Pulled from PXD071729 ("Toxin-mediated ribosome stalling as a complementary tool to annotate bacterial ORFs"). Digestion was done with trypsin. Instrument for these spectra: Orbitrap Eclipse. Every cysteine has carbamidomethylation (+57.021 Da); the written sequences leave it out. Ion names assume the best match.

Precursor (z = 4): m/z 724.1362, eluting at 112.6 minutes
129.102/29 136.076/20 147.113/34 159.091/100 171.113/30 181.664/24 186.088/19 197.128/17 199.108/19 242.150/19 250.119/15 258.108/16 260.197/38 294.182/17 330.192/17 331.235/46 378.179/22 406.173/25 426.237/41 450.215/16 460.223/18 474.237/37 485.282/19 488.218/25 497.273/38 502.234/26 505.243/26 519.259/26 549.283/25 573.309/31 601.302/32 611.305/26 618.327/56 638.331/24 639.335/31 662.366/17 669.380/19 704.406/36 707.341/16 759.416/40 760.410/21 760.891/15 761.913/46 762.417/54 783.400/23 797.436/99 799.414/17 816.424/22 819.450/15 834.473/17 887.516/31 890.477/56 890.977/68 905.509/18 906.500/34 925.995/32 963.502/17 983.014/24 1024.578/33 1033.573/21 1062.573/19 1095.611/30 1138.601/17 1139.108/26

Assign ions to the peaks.
y(1) = 147.113; y(2) = 260.197; y(3) = 331.235; y(7) = 759.416; y(8) = 887.516; y(9) = 1024.578; y(10) = 1095.611; y(13)^2 = 704.406; y(14)^2 = 761.913; y(15)^2 = 797.436; y(16)^2 = 890.477; y(17)^2 = 925.995; y(18)^2 = 983.014; y(21)^2 = 1138.601; b(2) = 171.113; b(3) = 242.150; b(5) = 519.259; b(6) = 618.327; b(8) = 816.424; y(1)-H2O = 129.102; b(5)-NH3 = 502.234; b(6)-NH3 = 601.302; b(8)-NH3 = 799.414; internal AN = 186.088; internal VP = 197.128; internal PT = 199.108; internal ADA = 258.108; internal GANY = 406.173; internal PTLN = 426.237; internal NYVP = 474.237; internal PTLNA = 497.273; Imm-Y = 136.076; Imm-W = 159.091; y(14)^2 M+1 = 762.417; y(16)^2 M+1 = 890.977; y(21)^2 M+1 = 1139.108

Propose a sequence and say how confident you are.
IGANYVPTLNAWADALQAHKDEAIALK
Confidence: very strong
Lower-ranked matches: n/a

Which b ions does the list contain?
b2, b3, b5, b6 and b8.

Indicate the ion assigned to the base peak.
m/z: 159.091 | Ion: Imm-W | Description: the immonium ion of tryptophan

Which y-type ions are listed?
y1, y2, y3, y7, y8, y9, y10, y13, y14, y15, y16, y17, y18 and y21.

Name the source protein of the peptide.
Cyclopropane mycolic acid synthase 2 (cmaA2, P9WPB5), residues 243 to 269.